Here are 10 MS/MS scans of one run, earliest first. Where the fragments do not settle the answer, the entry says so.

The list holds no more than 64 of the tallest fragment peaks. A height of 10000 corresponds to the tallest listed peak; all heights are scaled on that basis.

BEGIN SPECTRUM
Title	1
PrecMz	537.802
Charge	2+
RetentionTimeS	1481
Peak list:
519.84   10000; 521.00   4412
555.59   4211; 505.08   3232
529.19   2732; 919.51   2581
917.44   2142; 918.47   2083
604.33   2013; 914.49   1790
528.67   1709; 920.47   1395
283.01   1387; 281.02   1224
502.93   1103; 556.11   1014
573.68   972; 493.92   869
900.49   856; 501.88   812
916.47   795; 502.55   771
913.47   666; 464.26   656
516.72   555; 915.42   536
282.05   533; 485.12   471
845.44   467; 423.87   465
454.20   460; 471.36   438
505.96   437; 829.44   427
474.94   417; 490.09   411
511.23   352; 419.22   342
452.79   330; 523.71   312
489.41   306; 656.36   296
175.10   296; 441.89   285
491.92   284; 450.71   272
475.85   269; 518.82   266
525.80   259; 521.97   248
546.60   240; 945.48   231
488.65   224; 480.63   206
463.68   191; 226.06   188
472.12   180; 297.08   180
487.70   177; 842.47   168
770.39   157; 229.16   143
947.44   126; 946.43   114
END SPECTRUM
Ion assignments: 175.10 -> y1; 471.36 -> y4; 656.36 -> y6; 419.22 -> b1; 604.33 -> b3; 829.44 -> b5; 900.49 -> b6; 454.20 -> y4-NH3; 528.67 -> p-H2O++
Proposed peptides: {"(tmtpro)-NANPQAR": "55%"}

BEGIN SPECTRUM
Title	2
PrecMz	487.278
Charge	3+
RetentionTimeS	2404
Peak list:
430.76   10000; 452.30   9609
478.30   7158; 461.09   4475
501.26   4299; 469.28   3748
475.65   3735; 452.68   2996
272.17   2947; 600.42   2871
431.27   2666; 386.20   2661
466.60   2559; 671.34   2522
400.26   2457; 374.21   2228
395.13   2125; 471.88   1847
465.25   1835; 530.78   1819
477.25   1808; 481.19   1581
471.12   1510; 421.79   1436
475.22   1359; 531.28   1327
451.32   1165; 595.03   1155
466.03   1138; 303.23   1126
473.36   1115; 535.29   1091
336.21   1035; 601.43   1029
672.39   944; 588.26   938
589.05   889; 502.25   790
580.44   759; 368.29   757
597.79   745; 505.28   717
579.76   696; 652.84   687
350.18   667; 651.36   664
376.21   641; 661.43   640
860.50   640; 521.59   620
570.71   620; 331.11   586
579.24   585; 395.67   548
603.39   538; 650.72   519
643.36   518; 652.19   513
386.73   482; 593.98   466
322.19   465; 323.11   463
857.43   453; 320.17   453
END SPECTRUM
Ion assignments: no assignments
Proposed peptides: no reliable match

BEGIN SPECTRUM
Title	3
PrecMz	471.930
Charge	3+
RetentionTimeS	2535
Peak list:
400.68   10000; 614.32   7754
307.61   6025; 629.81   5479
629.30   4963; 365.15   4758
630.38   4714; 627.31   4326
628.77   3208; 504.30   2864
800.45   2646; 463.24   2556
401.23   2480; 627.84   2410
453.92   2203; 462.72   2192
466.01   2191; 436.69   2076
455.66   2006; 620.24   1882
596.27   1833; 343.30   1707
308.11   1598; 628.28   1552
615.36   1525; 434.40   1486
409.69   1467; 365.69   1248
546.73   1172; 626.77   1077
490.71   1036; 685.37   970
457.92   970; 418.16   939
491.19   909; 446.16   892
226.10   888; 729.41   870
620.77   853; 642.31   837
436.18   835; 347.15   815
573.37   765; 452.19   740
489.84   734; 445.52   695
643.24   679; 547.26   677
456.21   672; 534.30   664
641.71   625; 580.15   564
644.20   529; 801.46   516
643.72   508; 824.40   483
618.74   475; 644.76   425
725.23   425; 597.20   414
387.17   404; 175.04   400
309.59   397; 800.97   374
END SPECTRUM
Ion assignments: no assignments
Proposed peptides: unassigned

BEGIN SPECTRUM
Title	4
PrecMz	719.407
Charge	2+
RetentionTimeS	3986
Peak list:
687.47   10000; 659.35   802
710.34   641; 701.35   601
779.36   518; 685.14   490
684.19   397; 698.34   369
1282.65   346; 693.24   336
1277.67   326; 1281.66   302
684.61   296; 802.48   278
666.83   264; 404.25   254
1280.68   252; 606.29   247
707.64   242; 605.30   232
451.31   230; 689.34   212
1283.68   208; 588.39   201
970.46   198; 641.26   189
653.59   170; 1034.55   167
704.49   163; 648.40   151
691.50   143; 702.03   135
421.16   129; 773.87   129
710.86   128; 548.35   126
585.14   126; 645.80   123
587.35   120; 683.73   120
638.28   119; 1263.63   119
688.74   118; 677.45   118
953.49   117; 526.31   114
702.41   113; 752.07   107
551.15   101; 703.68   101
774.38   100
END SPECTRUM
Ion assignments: 659.35 -> y6; 404.25 -> b1; 779.36 -> b4; 710.34 -> p-H2O++
Proposed peptides: {"(tmtpro)-VM(ox)LDSIGQVR": "65%"}

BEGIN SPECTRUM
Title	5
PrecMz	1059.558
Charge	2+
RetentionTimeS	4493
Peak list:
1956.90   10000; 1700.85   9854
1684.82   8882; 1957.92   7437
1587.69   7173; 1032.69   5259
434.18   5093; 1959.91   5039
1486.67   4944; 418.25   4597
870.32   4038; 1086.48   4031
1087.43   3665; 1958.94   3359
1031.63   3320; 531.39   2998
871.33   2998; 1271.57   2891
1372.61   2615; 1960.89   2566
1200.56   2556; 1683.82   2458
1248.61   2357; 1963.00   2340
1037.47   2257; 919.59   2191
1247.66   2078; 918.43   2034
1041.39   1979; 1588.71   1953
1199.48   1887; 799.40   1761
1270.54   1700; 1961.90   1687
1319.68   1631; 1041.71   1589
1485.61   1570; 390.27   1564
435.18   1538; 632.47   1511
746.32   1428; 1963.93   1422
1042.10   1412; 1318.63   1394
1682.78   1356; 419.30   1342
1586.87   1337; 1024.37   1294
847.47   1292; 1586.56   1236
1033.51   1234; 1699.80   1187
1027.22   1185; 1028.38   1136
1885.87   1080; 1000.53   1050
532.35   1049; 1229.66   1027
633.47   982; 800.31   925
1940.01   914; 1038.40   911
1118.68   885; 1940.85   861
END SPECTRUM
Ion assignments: no assignments
Proposed peptides: none found

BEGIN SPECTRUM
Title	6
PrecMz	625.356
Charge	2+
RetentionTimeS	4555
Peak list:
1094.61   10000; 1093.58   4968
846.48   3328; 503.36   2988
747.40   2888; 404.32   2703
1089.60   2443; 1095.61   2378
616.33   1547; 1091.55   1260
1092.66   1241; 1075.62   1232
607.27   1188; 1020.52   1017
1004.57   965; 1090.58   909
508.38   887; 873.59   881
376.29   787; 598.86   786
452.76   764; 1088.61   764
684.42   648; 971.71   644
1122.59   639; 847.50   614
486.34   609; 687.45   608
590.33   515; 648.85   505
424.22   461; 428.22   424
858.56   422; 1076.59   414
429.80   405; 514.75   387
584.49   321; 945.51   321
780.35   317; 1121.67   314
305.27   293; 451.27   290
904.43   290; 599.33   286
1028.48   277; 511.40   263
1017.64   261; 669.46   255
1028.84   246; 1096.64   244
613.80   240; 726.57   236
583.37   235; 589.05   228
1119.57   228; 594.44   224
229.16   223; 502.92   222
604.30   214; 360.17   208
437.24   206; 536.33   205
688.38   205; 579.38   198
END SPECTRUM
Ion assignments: no assignments
Proposed peptides: no peptide assigned

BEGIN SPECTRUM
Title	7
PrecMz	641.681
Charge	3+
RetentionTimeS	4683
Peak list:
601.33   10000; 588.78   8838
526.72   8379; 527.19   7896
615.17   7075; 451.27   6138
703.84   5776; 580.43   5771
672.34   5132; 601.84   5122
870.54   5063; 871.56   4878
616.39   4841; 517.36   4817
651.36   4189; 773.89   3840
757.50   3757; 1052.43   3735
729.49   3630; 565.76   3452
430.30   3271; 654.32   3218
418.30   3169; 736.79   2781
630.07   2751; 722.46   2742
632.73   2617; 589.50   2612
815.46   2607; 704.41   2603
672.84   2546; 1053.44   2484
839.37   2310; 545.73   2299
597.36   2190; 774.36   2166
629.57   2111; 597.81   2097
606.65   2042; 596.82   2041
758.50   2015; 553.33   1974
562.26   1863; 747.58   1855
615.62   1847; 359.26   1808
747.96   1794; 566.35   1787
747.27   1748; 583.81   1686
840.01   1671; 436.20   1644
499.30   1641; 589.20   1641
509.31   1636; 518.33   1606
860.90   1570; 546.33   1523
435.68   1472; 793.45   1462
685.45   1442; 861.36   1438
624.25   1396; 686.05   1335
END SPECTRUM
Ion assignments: 359.26 -> y3; 430.30 -> y4; 517.36 -> y5; 729.49 -> y7; 451.27 -> y9++; 580.43 -> y11++; 562.26 -> b7++; 597.81 -> b8++; 654.32 -> b9++; 703.84 -> b10++; 747.58 -> b11++; 839.37 -> b13++; 499.30 -> y5-H2O; 518.33 -> y5 M+1
Proposed peptides: {"(tmtpro)-TEQTEETALVSALAR": "90%"}

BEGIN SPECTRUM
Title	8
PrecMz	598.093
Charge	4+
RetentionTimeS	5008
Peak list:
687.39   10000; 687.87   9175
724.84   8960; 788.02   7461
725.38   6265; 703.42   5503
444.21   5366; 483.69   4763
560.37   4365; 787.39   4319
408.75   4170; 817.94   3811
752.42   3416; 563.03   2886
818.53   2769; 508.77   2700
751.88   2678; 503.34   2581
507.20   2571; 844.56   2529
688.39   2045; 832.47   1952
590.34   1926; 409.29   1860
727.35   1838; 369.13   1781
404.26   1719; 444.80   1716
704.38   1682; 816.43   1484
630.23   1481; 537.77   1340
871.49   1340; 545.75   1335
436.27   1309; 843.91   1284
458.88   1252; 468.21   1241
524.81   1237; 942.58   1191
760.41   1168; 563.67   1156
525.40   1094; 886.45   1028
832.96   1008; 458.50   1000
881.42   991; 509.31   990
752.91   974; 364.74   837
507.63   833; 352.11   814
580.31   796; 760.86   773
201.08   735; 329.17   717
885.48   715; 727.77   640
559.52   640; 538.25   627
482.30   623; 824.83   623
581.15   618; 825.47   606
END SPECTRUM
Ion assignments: 687.39 -> y12++; 458.88 -> y12+++; 751.88 -> y13++; 787.39 -> y14++; 843.91 -> y15++; 590.34 -> b3; 703.42 -> b4; 816.43 -> b5; 704.38 -> b4 M+1
Proposed peptides: {"(tmtpro)-ADVLIAEPDVLDVVRPHAR": "85%"}

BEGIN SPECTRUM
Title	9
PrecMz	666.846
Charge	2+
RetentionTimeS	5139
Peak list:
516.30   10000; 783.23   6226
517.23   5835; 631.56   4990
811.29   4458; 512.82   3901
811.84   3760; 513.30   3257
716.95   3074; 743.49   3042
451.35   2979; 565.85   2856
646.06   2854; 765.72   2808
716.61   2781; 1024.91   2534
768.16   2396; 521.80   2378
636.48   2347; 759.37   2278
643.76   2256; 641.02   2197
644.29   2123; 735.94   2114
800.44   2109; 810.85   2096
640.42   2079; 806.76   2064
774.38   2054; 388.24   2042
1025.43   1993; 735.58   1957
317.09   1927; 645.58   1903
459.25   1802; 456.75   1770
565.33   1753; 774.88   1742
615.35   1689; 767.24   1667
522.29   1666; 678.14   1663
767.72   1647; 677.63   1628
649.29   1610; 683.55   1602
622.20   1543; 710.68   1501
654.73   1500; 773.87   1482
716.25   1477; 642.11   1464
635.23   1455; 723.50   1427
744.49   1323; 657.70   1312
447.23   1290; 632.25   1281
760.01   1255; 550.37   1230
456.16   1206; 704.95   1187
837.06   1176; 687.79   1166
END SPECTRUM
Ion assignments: no assignments
Proposed peptides: not identified

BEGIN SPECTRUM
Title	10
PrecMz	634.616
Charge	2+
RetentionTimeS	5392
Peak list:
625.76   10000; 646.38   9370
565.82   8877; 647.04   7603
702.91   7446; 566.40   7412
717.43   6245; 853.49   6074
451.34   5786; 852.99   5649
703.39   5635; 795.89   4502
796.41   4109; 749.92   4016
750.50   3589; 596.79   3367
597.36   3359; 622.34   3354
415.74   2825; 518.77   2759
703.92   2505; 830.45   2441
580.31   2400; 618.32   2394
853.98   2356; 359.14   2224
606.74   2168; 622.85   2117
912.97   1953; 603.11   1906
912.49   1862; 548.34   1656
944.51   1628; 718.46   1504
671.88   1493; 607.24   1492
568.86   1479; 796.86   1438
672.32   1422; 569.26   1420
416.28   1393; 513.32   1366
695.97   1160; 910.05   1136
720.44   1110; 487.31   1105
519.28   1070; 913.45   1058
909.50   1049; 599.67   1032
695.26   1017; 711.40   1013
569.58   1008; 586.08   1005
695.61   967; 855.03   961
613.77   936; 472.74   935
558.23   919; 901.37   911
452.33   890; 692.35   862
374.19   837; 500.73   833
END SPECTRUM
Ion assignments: no assignments
Proposed peptides: no peptide assigned

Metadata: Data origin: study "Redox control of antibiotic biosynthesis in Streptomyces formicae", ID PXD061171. The sample was prepared from Streptomyces formicae. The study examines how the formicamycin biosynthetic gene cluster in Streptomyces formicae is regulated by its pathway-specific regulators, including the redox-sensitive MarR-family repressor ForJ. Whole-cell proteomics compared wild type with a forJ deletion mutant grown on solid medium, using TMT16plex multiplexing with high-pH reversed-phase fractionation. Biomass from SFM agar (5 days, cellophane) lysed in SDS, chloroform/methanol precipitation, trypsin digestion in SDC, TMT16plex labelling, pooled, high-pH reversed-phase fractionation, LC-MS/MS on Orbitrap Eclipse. Recorded for this sample: material: whole-cell biomass; medium: SFM agar; time: 5 days growth. Proteolysis was carried out with trypsin. Fragmentation was carried out by CID, with Orbitrap Eclipse as the instrument. Fragments were measured at unit resolution, so match them within 0.5 m/z.